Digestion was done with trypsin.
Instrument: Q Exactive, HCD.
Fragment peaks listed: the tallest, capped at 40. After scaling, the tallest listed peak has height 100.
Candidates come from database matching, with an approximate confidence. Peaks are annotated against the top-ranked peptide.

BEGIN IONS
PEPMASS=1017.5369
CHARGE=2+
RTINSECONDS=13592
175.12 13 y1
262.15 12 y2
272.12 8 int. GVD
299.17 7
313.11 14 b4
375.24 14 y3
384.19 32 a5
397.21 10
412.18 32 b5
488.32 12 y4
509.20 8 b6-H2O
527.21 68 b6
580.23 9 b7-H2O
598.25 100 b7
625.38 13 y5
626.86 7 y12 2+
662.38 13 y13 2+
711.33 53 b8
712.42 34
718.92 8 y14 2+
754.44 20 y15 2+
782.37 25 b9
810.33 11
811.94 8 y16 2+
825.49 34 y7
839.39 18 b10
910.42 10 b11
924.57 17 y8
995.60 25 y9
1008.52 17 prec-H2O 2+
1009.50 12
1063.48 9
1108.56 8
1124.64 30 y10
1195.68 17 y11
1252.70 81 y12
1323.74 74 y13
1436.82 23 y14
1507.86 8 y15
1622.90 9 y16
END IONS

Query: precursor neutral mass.
Neutral mass: 2033.059 Da; formula: (m/z − 1.00728) × 2.

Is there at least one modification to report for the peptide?
Yes (cyclisation to pyroglutamate on the N-terminus).

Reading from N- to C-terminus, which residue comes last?
Arginine, symbol R.

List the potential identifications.
(-17.03)-QGSGVDALAGAEAVISHLLSR (prob. 0.99)

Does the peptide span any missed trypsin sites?
Count: 0.

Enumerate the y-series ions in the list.
y1, y2, y3, y4, y5, y7, y8, y9, y10, y11, y12, y13, y14, y15 and y16.

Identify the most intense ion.
Ion b7 is the peak at m/z 598.25: the first 7 residues (QGSGVDA), charge 1+.